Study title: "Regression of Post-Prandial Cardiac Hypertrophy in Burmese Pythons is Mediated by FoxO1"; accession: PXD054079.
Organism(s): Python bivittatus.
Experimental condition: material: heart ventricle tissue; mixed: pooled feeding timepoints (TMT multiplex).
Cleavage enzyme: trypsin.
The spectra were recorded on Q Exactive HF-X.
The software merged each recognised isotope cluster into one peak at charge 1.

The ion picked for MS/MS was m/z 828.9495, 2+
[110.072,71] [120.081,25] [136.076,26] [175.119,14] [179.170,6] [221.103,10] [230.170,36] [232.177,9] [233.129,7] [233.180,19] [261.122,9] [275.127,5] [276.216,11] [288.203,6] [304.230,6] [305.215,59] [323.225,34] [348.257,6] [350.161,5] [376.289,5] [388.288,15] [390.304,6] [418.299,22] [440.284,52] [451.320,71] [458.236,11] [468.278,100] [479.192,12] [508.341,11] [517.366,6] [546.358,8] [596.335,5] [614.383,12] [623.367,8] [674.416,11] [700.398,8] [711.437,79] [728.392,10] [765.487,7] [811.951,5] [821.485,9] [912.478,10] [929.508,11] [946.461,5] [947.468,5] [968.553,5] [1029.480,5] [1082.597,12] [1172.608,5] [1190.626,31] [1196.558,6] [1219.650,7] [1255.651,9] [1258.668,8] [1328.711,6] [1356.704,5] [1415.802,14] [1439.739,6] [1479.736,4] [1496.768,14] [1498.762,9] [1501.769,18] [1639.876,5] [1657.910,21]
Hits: {"[+304.2071]-YPYW[+31.9898]PYK[+304.2071]": "90%"}
PTMs: a TMTpro tag on the N-terminus, dioxidation on W4 and a TMTpro tag on K7
Calculated monoisotopic mass: 1655.8845 Da
Matched intensity: 43%
Bond coverage: 5 of 6
What each peak is: y1 at 451.320 | y2 at 614.383 | y3 at 711.437 | y4 at 929.508 | b1 at 468.278 | b3 at 728.392 | b4 at 946.461 | y4-NH3 at 912.478 | a1 at 440.284 | a3 at 700.398 | int(PYW[+31.9898]) at 479.192 | immonium Y at 136.076 | cleaved tag at 305.215 | b4 M+1 at 947.468